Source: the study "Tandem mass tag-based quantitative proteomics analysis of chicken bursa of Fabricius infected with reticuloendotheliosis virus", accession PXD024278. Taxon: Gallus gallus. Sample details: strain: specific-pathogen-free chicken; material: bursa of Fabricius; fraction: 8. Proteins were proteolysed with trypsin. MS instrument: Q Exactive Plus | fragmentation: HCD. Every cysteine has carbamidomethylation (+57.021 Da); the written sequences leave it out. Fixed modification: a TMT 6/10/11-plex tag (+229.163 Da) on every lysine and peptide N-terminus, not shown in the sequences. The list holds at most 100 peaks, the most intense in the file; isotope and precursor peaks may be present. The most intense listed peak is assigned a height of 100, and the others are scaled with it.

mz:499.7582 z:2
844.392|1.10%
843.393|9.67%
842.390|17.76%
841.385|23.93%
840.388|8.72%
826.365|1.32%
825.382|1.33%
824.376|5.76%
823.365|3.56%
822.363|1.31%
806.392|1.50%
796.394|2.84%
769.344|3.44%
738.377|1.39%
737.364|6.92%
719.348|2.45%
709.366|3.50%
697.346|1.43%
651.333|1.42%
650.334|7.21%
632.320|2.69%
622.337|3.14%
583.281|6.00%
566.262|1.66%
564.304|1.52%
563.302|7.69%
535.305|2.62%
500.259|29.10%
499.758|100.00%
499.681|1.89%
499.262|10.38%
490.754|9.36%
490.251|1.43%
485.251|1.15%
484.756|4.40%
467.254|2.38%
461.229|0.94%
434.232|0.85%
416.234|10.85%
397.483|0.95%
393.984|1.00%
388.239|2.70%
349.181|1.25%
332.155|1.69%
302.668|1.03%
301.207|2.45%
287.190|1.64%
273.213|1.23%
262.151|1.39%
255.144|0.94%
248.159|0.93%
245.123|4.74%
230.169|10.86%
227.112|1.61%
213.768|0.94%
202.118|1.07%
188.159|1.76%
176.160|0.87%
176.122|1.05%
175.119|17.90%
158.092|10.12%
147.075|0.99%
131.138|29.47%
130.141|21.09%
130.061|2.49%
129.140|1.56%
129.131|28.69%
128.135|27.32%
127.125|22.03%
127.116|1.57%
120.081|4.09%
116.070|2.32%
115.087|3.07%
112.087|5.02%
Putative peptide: GEFSSSR (99%)
Elemental formula: C39[13C]4H68N11[15N]O15 | Monoisotopic mass: 997.5032 Da | Error: -1.3 ppm | Protein: Tankyrase 1 binding protein 1 (TNKS1BP1, A0A8V1A0V8) | Taxon: Gallus gallus | Precursor neutral mass: 997.502 Da | Residues the ladder does not order: none
Explained peaks: [(175.119, "y1"), (262.151, "y2"), (349.181, "y3"), (583.281, "y5"), (287.190, "b1"), (416.234, "b2"), (563.302, "b3"), (650.334, "b4"), (737.364, "b5"), (158.092, "y1-NH3"), (245.123, "y2-NH3"), (332.155, "y3-NH3"), (566.262, "y5-NH3"), (632.320, "b4-H2O"), (719.348, "b5-H2O"), (806.392, "b6-H2O"), (388.239, "a2"), (535.305, "a3"), (622.337, "a4"), (709.366, "a5"), (490.754, "parent-H2O^2+"), (499.758, "parent^2+"), (112.087, "imm. R-NH3"), (120.081, "imm. F"), (230.169, "cleaved tag"), (127.125, "reporter"), (128.135, "reporter"), (129.131, "reporter"), (129.140, "reporter"), (130.141, "reporter"), (131.138, "reporter"), (176.122, "y1 iso1"), (500.259, "parent^2+ iso1"), (564.304, "b3 iso1"), (651.333, "b4 iso1")]